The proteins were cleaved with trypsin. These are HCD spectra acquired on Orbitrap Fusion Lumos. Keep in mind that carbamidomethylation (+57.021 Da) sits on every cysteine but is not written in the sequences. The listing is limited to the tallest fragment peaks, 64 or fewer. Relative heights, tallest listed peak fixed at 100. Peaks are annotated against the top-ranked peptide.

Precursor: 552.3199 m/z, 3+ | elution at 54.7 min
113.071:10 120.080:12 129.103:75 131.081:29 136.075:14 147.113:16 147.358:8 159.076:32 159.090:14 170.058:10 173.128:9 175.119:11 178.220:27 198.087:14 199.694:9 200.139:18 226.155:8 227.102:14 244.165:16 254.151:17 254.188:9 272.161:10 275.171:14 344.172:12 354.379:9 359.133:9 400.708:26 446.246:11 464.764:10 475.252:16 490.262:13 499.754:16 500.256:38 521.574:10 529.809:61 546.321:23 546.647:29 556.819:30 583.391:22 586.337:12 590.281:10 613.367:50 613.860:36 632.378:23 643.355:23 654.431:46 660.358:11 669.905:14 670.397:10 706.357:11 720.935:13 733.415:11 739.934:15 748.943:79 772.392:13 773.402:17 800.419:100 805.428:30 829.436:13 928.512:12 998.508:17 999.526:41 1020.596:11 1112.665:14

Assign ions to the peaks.
129.103 -> y1-18; 131.081 -> a2; 147.113 -> y1; 159.076 -> b2; 198.087 -> b3-18; 254.151 -> internal-GTI-18; 272.161 -> internal-GTI; 275.171 -> y2; 400.708 -> y7^2; 464.764 -> y8^2; 475.252 -> y4; 546.321 -> p-18^3; 546.647 -> p-17^3; 556.819 -> y10^2; 590.281 -> y5; 613.367 -> y11^2; 669.905 -> y12^2; 739.934 -> y14-18^2; 748.943 -> y14^2; 800.419 -> y7; 928.512 -> y8

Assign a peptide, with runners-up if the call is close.
GTGTIIIAKPLDAEQK
Chance of being right: 0.99

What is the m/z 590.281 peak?
Ion y5 is the peak at m/z 590.281: the last 5 residues (DAEQK), charge 1+.

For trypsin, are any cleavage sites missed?
Zero.

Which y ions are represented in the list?
y1, y2, y4, y5, y7, y8, y10, y11, y12 and y14.